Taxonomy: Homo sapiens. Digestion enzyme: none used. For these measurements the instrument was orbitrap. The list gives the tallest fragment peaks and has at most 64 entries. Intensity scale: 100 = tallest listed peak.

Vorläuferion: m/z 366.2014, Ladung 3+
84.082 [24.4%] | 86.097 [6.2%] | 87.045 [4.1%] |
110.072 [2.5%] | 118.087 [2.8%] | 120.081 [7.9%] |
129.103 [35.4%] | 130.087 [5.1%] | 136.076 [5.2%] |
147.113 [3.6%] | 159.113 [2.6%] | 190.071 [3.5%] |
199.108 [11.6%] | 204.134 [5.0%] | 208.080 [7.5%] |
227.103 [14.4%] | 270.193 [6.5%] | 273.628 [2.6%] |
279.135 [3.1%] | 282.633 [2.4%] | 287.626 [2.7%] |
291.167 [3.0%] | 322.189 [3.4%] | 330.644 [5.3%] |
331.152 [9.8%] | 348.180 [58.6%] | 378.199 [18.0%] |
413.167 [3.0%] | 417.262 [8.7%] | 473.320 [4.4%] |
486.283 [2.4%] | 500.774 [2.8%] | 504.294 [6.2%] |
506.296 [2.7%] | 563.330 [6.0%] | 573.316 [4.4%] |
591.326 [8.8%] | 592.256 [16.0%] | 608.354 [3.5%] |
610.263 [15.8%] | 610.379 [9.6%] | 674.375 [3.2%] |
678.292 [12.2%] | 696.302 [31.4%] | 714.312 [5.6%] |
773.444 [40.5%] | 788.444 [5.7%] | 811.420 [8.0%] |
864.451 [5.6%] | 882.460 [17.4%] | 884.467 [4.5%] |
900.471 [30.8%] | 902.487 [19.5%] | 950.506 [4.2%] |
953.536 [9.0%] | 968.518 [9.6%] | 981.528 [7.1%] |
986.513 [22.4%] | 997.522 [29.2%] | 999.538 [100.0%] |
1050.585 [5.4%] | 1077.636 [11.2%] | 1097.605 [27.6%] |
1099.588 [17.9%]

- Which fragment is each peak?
  * 999.538 = y(8)
* 773.444 = y(6)
* 84.082 = imm K-NH3
* 902.487 = y(7)
* 610.379 = y(5)
* 811.420 = internal PEYHRK
* 981.528 = y(8)-H2O
* 136.076 = imm Y
* 473.320 = y(4)
* 118.087 = y(1)
* 159.113 = y(3)++
* 110.072 = imm H

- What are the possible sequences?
  PPEYHRKAV
ID confidence: secure, 99%
Alternative assignments: nothing close